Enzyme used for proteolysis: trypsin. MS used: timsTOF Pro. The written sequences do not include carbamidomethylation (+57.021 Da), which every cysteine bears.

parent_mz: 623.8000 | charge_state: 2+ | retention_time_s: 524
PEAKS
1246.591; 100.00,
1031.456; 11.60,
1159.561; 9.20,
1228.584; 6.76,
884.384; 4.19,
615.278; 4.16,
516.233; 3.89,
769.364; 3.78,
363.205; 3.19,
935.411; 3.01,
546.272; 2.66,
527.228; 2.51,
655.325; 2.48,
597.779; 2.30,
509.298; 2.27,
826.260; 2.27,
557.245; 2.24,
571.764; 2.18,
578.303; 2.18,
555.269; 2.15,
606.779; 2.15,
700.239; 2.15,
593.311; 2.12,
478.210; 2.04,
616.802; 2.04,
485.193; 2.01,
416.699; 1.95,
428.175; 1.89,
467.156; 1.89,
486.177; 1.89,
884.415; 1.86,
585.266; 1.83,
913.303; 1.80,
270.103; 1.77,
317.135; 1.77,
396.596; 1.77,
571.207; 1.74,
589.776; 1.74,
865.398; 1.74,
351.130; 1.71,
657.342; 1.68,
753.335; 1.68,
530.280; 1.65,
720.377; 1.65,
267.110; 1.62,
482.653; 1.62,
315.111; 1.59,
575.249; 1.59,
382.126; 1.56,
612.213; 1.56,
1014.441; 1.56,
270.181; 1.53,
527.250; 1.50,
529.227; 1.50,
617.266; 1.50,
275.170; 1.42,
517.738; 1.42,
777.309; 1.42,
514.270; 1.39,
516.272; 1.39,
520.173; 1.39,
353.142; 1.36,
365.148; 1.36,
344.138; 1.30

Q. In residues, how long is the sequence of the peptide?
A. Residues: 10.

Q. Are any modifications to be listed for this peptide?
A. Nope.

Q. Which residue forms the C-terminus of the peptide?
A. K (lysine).

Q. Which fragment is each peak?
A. 527.228 y4; 655.325 y5 +K; 769.364 y6 +N; 884.384 y7 +D; 1031.456 y8 +F; 516.233 y8^2+; 1159.561 y9 +K; 363.205 b3 +SKF; 720.377 b6 +DNK; 1014.441 y8-NH3; 571.764 y9-NH3^2+; 575.249 b5-NH3; 615.278 p-NH3^2+; 1246.591 p

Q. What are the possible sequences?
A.
1. SKFDNKYGCK, 99%

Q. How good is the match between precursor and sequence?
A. The m/z calculates to 623.7979, so the error is +3.4 ppm.

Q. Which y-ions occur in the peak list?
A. y4, y5, y6, y7, y8 and y9.